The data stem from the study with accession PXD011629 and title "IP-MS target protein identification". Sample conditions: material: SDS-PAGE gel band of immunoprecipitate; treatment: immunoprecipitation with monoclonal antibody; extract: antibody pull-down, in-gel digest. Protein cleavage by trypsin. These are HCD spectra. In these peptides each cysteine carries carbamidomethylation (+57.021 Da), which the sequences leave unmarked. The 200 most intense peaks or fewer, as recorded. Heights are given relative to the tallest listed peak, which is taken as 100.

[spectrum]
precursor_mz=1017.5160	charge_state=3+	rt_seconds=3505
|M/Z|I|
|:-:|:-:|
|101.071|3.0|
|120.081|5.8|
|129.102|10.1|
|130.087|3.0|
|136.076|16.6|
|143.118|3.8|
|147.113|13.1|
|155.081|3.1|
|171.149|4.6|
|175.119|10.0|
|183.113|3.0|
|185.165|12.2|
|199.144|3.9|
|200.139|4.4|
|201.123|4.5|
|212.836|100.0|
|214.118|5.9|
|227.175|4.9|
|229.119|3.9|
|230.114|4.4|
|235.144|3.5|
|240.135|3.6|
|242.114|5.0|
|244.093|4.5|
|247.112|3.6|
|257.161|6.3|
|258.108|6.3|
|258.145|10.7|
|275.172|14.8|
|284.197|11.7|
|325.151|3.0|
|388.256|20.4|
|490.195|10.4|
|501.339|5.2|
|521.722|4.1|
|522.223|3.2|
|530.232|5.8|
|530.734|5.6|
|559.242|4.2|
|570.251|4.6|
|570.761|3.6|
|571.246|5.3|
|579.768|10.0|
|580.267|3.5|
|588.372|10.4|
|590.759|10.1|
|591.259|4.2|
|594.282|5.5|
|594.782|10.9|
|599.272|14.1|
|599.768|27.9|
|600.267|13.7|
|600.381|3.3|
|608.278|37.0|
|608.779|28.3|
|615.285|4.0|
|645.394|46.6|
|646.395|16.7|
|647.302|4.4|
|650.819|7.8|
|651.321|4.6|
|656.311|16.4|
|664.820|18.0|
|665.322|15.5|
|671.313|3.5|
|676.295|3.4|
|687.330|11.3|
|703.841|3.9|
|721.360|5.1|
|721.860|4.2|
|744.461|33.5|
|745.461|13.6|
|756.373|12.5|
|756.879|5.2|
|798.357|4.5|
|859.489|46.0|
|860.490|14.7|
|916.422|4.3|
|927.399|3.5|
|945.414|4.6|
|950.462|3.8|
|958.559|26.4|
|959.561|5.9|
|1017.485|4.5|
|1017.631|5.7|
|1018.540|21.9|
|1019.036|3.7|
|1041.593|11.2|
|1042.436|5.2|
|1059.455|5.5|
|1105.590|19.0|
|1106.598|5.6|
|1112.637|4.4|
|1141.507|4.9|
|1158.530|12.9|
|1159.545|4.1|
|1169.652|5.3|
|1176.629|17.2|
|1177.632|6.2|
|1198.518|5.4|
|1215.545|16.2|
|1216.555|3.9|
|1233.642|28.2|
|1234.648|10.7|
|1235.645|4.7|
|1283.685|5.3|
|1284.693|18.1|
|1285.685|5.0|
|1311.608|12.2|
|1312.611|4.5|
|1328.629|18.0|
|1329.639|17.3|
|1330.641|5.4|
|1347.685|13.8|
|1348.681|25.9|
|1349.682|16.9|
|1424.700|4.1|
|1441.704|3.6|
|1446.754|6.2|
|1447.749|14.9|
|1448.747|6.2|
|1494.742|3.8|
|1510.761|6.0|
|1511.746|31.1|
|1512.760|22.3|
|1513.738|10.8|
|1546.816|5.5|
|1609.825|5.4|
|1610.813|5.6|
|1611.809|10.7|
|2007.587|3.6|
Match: QESKDVEENVGLIVYNGAM[Oxidation]VDVGSLLQK, almost certain
Chemical formula: C131H216N34O47S | Mass error: -0.5 ppm | Cleavages seen: 22 of 27 | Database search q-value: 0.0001 | Taxon: Homo sapiens | Order not shown by the fragments: Q1-E2, S3-V6
Ions assigned:
a1 101.071
y1-18 129.102
y1-17 130.087
imm(Y) 136.076
y1 147.113
SL-18 internal 183.113
SL internal 201.123
NV internal 214.118
LI internal 227.175
VE internal 229.119
a2 230.114
EN internal 244.093
M[Oxidation]V internal 247.112
y2-18 257.161
b2 258.108
y2-17 258.145
y2 275.172
GLI internal 284.197
y3 388.256
y4 501.339
b9-17^2 521.722
b9-17^2 M+1 522.223
b9^2 530.232
b9^2 M+1 530.734
b5-18 570.251
b10-18^2 570.761
b10^2 579.768
b10^2 M+1 580.267
y5 588.372
b11-18^2 599.272
b11-17^2 599.768
b11-17^2 M+1 600.267
b11^2 608.278
b11^2 M+1 608.779
y6 645.394
y6 M+1 646.395
b12-17^2 656.311
b12^2 664.820
b12^2 M+1 665.322
b6 687.330
b13^2 721.360
b13^2 M+1 721.860
y7 744.461
y7 M+1 745.461
b7-18 798.357
y8 859.489
y8 M+1 860.490
b8-18 927.399
b8 945.414
y9 958.559
y9 M+1 959.561
y10-64 1041.593
b9-17 1042.436
b9 1059.455
y10 1105.590
y10 M+1 1106.598
y11-64 1112.637
b10-17 1141.507
b10 1158.530
y12-64 1169.652
y11 1176.629
y11 M+1 1177.632
b11-17 1198.518
b11 1215.545
b11 M+1 1216.555
y12 1233.642
y12 M+1 1234.648
y12 M+2 1235.645
b12-17 1311.608
b12-17 M+1 1312.611
b12 1328.629
b12 M+1 1329.639
b12 M+2 1330.641
y13 1347.685
b13-17 1424.700
b13 1441.704
y14-64 1446.754
y14 1510.761
y15 1609.825